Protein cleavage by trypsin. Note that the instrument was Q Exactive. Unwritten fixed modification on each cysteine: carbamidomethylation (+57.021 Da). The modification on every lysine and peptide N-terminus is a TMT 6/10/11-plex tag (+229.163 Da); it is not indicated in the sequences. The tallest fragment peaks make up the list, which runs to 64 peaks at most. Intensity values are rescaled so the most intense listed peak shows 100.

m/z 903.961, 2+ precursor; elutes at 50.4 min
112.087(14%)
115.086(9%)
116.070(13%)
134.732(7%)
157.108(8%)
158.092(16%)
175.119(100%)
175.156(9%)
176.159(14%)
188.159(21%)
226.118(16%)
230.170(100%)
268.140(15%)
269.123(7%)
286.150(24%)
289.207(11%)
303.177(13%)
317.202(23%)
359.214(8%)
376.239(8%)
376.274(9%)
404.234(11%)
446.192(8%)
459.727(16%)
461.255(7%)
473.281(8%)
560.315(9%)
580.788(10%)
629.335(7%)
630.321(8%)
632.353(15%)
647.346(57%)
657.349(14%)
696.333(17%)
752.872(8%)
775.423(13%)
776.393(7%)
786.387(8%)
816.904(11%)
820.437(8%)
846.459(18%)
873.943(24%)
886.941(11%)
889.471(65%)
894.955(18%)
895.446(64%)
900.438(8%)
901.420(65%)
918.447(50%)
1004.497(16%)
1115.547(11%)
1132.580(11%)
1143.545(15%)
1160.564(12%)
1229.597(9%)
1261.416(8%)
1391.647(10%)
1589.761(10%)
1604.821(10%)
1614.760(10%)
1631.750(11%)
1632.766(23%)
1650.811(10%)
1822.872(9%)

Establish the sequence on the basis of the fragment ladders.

The precursor at m/z 903.961, charge 2+, has a neutral mass of 1805.907 Da.

y series | from C-terminus | start H2O + H+ (19.018):
y1 175.119: +156.101 = R
y2 303.177: +128.058 = Q
y4 473.281: +170.104 = maybe A + V, or G + L/I; order not shown
y5 560.315: +87.034 = S
y6 647.346: +87.031 = S
y7 776.393: +129.047 = E
y8 889.471: +113.078 = L/I
y9 1004.497: +115.026 = D
Spacing between the final y ion and MH+: 802.42 = a gap of unknown composition

From a start of one proton (1.007), the b ions read from the N-terminal end:
b1 317.202: +316.195 = S with the terminal +229.16
b2 404.234: +87.032 = S
b3 461.255: +57.021 = G
b(n) 918.447: +457.192 = a gap of unknown composition
b(n) 1160.564: +242.117 = maybe E + L/I, or N + Q; order not shown
b(n) 1391.647: +231.083 = maybe A + C(+57.02); order not shown
Interval from the last b ion to the full peptide (MH+ less H2O): 397.26 = a gap of unknown composition

b 461.255 plus y 1004.497 differs from the neutral mass plus two protons by 342.17 = maybe R + W; order not shown
b 1391.647 plus y 473.281 differs from the neutral mass plus two protons by 57.01 = G
b 1391.647 plus y 303.177 differs from the neutral mass plus two protons by 113.10 = L/I

From these steps alone: SSG{342.17}DLESSGLQR. L = Leu or Ile.

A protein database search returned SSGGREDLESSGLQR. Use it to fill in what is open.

GRE weighs 342.165, for the gap of 342.17.
The peptide's calculated mass is 1805.907 Da.

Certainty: 99%
Identified fragments: immonium R-NH3 112.087 | y1-H2O 157.108 | y1-NH3 158.092 | y1 175.119 | whole tag 230.170 | y2-NH3 286.150 | a1 289.207 | y2 303.177 | b1 317.202 | a2 376.239 | b2 404.234 | b7++ 459.727 | b3 461.255 | y4 473.281 | y5 560.315 | b9++ 580.788 | y6-H2O 629.335 | y6-NH3 630.321 | y6 647.346 | b5-NH3 657.349 | b12++ 696.333 | b13++ 752.872 | y7 776.393 | b6-NH3 786.387 | b14++ 816.904 | y8 889.471 | precursor-H2O++ 894.955 | precursor-NH3++ 895.446 | b7-H2O 900.438 | b7-NH3 901.420 | b7 918.447 | y9 1004.497 | a9 1132.580 | b9-NH3 1143.545 | b9 1160.564 | b10-H2O 1229.597 | b12 1391.647